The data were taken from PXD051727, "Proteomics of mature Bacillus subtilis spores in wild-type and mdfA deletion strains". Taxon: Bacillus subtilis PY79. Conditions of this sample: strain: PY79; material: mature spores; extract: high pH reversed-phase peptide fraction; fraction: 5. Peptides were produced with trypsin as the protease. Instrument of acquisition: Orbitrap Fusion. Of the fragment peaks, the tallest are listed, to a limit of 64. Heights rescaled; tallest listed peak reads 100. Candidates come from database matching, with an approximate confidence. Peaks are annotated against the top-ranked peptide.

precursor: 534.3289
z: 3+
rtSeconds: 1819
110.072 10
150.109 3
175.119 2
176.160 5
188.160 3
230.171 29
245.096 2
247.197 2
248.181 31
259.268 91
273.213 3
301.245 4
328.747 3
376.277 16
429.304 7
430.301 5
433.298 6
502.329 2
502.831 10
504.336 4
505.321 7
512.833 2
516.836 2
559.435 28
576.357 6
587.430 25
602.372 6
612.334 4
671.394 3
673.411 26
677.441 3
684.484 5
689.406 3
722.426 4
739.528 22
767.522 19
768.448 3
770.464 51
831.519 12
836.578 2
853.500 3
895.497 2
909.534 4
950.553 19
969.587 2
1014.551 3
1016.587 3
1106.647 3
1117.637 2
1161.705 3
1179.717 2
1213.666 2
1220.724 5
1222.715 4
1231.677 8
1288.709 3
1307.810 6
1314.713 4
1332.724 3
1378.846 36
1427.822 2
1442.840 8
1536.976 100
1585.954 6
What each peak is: 376.277: y1 +K(tmt), 505.321: y2 +E, 576.357: y3 +A, 673.411: y4 +P, 770.464: y5 +P, 1014.551: y7 +PM(ox), 587.430: b1 +(tmt)-K(tmt), 684.484: b2 +P, 831.519: b3 +M(ox), 853.500: y6-CH4SO, 950.553: y7-CH4SO, 767.522: b3-CH4SO, 1161.705: b7-CH4SO, 559.435: a1, 230.171: tag ion
Suggested sequence: (tmt)-K(tmt)PM(ox)PPAEK(tmt) (almost certain, 99%)
Cleavages seen: 7 of 7
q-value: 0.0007
Protein match: Uncharacterized methyltransferase YodH (yodH, O34954)
Residues: 141-148
Species: Bacillus subtilis
Stretches of unproven order: none